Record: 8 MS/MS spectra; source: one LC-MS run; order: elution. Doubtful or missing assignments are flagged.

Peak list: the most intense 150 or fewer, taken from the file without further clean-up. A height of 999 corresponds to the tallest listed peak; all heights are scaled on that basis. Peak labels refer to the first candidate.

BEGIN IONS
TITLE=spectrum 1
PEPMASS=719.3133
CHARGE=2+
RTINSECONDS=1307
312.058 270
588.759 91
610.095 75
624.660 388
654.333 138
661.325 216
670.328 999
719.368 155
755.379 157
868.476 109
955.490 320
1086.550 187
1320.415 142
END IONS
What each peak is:
654.333 y6
670.328 p-98^2
755.379 y7
868.476 y8
955.490 y9
1086.550 y10
Peptide call: S(+79.97)PSMSLTGHSTPR
Probability: 75%
Runners-up: SPS(+79.97)MSLTGHSTPR (confidence 15%)
Measured neutral mass: 1436.612 Da

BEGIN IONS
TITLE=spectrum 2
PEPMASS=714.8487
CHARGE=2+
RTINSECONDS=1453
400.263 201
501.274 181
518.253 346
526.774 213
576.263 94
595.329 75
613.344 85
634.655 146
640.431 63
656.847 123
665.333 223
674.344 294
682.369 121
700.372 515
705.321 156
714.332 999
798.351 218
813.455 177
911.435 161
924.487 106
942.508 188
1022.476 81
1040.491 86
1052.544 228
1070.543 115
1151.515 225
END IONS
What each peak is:
400.263 y3
518.253 b4
576.263 y10-17^2
613.344 b5-18
700.372 b6-18
798.351 y7
813.455 y8-98
911.435 y8
942.508 y9-98
1022.476 y9-18
1040.491 y9
1070.543 y10-98
1151.515 y10-17
Peptide call: FIQELSGSS(+79.97)PKR
Probability: 80%
Runners-up: FIQELSGS(+79.97)SPKR (confidence 10%)
Measured neutral mass: 1427.683 Da

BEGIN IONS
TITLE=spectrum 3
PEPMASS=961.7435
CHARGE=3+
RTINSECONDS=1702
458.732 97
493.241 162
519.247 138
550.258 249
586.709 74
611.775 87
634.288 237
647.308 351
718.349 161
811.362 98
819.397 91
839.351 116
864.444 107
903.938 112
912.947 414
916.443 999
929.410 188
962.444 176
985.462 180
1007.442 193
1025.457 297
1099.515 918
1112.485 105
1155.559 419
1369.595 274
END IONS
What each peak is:
458.732 y8^2
493.241 y9-98^2
519.247 y4
550.258 y10-98^2
611.775 b12-18^2
647.308 y5
718.349 y6
811.362 a8
819.397 y7
839.351 b8
916.443 y8
985.462 y9-98
1007.442 b10-18
1025.457 b10
1099.515 y10-98
1112.485 b11
1369.595 b13
Peptide call: AETEEAAHSVSQEMSVNS(+79.97)PTAQESQR
Probability: 90%
Error: +2.1 ppm | Cleavages seen: 9 of 25 | Measured neutral mass: 2882.209 Da

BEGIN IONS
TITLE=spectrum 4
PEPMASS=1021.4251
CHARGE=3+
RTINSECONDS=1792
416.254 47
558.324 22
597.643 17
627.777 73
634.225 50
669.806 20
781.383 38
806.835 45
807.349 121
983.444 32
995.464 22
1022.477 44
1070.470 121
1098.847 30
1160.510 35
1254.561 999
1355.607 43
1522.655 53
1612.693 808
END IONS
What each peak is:
627.777 y11^2
781.383 y6
983.444 y8
1070.470 y9
1254.561 y11
1355.607 y12
1612.693 y14
Peptide call: M(+15.99)KSSSS(+79.97)VTTSETQPC(+57.02)TPSSSDYSDLQR
Probability: 15%
Runners-up: M(+15.99)KS(+79.97)SSSVTTSETQPC(+57.02)TPSSSDYSDLQR (confidence 15%); M(+15.99)KSS(+79.97)SSVTTSETQPC(+57.02)TPSSSDYSDLQR (confidence 15%); M(+15.99)KSSS(+79.97)SVTTSETQPC(+57.02)TPSSSDYSDLQR (confidence 15%); something unlisted (confidence 40%)
Measured neutral mass: 3061.253 Da

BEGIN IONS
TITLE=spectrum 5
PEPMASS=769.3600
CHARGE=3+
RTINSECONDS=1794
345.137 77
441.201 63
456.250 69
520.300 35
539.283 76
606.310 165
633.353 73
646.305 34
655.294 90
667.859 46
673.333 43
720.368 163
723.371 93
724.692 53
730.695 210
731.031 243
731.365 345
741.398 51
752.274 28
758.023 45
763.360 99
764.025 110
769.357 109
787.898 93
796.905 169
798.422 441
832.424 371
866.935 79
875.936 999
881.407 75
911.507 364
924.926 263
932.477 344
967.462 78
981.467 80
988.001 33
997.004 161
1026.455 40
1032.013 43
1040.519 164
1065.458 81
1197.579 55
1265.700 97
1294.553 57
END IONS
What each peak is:
345.137 b3
441.201 b4-17
456.250 y8^2
520.300 y9^2
633.353 y11^2
667.859 y12-98^2
741.398 y6
763.360 p-18^3
769.357 p^3
796.905 y14-98^2
798.422 y7
832.424 y15-98^2
875.936 y16-98^2
881.407 y15^2
911.507 y8
924.926 y16^2
932.477 y17-98^2
981.467 y17^2
997.004 y18-98^2
1040.519 y19-98^2
1265.700 y11
Peptide call: QSELSAEES(+79.97)PEKLGTSQLHR
Probability: 99%
Error: -0.2 ppm | Cleavages seen: 8 of 19 | Measured neutral mass: 2305.058 Da

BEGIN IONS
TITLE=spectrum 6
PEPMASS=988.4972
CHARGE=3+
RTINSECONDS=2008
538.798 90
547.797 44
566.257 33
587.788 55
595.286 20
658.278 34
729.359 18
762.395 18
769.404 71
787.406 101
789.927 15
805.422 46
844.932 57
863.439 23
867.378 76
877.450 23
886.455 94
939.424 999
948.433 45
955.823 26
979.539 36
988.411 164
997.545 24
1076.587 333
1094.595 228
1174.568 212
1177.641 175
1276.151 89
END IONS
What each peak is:
538.798 b10^2
547.797 y10^2
769.404 y7-18
787.406 y7
844.932 b16^2
886.455 b17-98^2
955.823 p-98^3
979.539 y9-18
997.545 y9
1076.587 b10
1094.595 y10
1177.641 b11
1276.151 y24-98^2
Peptide call: VSKPSQLQAHTPASQQT(+79.97)PPLPPYASPR
Probability: 75%
Runners-up: VSKPSQLQAHTPAS(+79.97)QQTPPLPPYASPR (confidence 10%); something unlisted (confidence 15%)
Measured neutral mass: 2962.470 Da

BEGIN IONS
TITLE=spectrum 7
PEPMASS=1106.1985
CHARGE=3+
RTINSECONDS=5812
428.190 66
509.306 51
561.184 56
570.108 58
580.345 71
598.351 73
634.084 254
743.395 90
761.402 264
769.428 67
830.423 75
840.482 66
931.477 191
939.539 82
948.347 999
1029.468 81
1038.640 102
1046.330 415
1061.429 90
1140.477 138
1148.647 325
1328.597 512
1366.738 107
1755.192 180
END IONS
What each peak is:
580.345 b6-18
598.351 b6
743.395 y7-18
761.402 y7
830.423 y8-98
840.482 b8
931.477 y9-98
939.539 b9
1029.468 y9
1140.477 y10-17
Peptide call: ATLQALLEVVASDDGDVLDSFQTS(+79.97)PSTESLK
Probability: 60%
Runners-up: something unlisted (confidence 40%)
Measured neutral mass: 3315.574 Da

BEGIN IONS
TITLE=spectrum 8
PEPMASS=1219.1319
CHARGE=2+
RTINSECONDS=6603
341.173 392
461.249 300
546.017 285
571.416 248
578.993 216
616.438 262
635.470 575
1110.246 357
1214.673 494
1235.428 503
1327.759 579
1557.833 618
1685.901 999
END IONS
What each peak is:
461.249 y4
1214.673 y11
1327.759 y12
1557.833 y14
1685.901 y15
Peptide call: S(+79.97)ASLLSLQTELLLDLVAEAQSR
Probability: 25%
Runners-up: SAS(+79.97)LLSLQTELLLDLVAEAQSR (confidence 20%); SASLLS(+79.97)LQTELLLDLVAEAQSR (confidence 10%); something unlisted (confidence 45%)
Measured neutral mass: 2436.249 Da

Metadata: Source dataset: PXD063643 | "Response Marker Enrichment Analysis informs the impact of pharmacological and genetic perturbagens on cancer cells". The specimen is from Homo sapiens. This study builds and validates an enrichment method, Response Marker Enrichment Analysis, for inferring the effects of drugs on cancer cells from proteomics data. In this phosphoproteomics set, three acute myeloid leukaemia cell lines (P31/FUJ, MV4-11, HL-60) were treated with cytarabine for 2, 6 or 24 hours or left as controls, in triplicate, to build compound activity marker signatures. Sample details: strain: MV4-11; material: acute myeloid leukaemia cell line cells; health: acute myeloid leukaemia; extract: phosphopeptide enrichment (TiO2). Protein cleavage by trypsin. Instrument of acquisition: Q Exactive.